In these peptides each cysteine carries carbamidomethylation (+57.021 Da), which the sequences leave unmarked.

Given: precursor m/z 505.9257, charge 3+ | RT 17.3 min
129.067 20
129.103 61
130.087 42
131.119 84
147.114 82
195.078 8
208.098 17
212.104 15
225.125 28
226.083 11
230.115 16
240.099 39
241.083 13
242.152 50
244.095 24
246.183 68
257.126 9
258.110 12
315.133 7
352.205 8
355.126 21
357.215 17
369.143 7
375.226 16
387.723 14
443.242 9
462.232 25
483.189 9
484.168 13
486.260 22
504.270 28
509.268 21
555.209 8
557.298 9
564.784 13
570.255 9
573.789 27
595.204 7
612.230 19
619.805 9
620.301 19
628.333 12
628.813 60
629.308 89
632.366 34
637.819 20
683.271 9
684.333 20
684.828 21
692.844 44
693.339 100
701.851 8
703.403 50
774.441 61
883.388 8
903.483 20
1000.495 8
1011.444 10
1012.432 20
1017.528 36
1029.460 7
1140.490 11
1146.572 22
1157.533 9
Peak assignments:
y1	147.114
y2	246.183
y3	375.226
y4	504.270
y5	632.366
y6	703.403
y6^2+	352.205
y7	774.441
y7^2+	387.723
y8	903.483
y9	1017.528
y9^2+	509.268
y10	1146.572
y10^2+	573.789
y11^2+	637.819
y12^2+	701.851
b2	242.152
y1-H2O	129.103
y1-NH3	130.087
y3-H2O	357.215
y4-H2O	486.260
y8-H2O^2+	443.242
y9-NH3	1000.495
y10-H2O^2+	564.784
y11-H2O^2+	628.813
y11-NH3^2+	629.308
y12-H2O^2+	692.844
y12-NH3^2+	693.339
b2-NH3	225.125
internal EN-H2O	226.083
internal QE-CO	230.115
internal QE-H2O	240.099
internal EN	244.095
internal QQ	257.126
internal QE	258.110
internal NEA	315.133
Ranking:
* IQQENEAAKEEVK (confidence 99%)
Mods: none; Molecular formula: C63H106N18O25; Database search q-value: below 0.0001; Protein: Kinesin-like protein (LOC113504608, A0A7E5WR31); Protein positions: 481-493; Taxon: Trichoplusia ni; Measured neutral mass: 1514.755 Da; Residues whose order the peaks leave open: none

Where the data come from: The sample originates from Trichoplusia ni. The sample: strain: High Five cells; material: purified recombinant human UBR4/KCMF1/CALM1 complex with copurified insect proteins; extract: HisTrap affinity and size-exclusion purification. The proteins had been digested by trypsin. The instrument was Orbitrap Exploris 480, and the fragmentation method was HCD.